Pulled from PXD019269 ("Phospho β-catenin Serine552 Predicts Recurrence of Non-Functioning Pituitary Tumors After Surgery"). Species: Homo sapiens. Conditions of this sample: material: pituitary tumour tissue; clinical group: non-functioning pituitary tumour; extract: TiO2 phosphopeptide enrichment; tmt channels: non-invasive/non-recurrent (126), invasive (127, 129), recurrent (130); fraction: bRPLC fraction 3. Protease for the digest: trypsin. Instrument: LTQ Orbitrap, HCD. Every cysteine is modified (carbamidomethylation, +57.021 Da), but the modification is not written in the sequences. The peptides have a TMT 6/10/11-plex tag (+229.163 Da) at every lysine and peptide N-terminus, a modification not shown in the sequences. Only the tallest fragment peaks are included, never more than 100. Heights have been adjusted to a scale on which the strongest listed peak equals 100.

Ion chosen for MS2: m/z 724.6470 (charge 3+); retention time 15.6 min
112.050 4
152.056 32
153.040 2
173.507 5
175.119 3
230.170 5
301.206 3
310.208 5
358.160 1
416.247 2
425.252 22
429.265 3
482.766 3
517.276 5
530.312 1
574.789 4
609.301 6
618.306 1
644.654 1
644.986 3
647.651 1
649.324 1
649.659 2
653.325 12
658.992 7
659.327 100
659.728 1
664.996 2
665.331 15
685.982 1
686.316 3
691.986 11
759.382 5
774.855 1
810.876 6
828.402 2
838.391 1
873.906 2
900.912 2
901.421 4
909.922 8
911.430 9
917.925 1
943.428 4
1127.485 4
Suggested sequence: AQTNDS[Phospho]DS[Phospho]DTESKR
Reliability: 0.90
Alternative assignments: AQTNDS[Phospho]DSDT[Phospho]ESKR [0.05]
The fragments leave the site open.
Chemical formula: C74[13C]8H138N22[15N]2O40P2
Calculated mass: 2170.9186 Da
Bond coverage: 8 of 13
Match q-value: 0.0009
From protein: Chromodomain-helicase-DNA-binding protein 2 (CHD2, O14647)
Location: 1080-1093
Taxon: Homo sapiens
Residues whose order the peaks leave open: N4-D5, S6-S8, T10-E11, S12-K13
Assignments, taking the likeliest candidate: y1 (175.119), tag ion (230.170), b1 (301.206), y3²⁺ (310.208), y5-H2O²⁺ (416.247), y5²⁺ (425.252), b2 (429.265), y6²⁺ (482.766), y7-H3PO4²⁺ (517.276), b3 (530.312), y8-H3PO4²⁺ (574.789), precursor-H3PO4³⁺ (691.986), b5 (759.382), b6-H3PO4 (828.402), b7-H3PO4 (943.428)